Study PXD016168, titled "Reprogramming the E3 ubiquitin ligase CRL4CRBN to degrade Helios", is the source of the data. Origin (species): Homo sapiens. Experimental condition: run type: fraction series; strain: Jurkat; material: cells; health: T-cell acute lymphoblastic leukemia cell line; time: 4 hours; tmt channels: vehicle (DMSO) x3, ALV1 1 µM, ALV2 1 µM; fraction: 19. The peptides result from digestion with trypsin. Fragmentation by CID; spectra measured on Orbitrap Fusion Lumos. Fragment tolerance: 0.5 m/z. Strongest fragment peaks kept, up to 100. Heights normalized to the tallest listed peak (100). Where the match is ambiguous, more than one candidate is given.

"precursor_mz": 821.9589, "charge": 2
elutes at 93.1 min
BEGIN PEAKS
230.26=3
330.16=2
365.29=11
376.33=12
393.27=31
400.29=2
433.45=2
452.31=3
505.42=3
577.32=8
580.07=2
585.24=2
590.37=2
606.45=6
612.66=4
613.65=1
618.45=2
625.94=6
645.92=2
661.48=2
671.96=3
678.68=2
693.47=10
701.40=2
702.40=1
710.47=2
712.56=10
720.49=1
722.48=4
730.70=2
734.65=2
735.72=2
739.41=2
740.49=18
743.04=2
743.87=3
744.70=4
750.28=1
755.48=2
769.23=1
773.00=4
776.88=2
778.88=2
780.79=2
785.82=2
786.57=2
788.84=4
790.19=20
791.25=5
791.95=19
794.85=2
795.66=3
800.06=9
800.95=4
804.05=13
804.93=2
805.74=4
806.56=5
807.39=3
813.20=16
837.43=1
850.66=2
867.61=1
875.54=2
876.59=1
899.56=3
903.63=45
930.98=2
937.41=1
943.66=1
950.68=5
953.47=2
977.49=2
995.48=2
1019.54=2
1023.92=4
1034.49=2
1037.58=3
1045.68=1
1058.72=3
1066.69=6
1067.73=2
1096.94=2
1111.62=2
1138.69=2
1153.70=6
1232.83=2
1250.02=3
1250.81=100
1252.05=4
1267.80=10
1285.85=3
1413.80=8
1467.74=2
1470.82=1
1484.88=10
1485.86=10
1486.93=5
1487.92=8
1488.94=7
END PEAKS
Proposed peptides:
- [TMT6plex]-YPSYPLSTEK[TMT6plex], probability 0.99
Mods: a TMT 6/10/11-plex tag on the N-terminus and a TMT 6/10/11-plex tag on K10
Calculated mass: 1641.9020 Da
Bonds covered: 9 of 9
Observed mass: 1641.903 Da
Labelled peaks: a1+ (365.29) | y1+ (376.33) | b1+ (393.27) | y6++ (452.31) | y2+ (505.42) | b3+ (577.32) | y3+ (606.45) | y9++ (625.94) | y4+ (693.47) | a4+ (712.56) | b4-H2O+ (722.48) | b4+ (740.49) | y5+ (806.56) | y5+ 13C (807.39) | precursor-H2O++ (813.20) | y6+ (903.63) | b6+ (950.68) | b7+ (1037.58) | y7+ (1066.69) | y7+ 13C (1067.73) | b8+ (1138.69) | y8+ (1153.70) | y9-H2O+ (1232.83) | y9+ (1250.81) | b9+ (1267.80)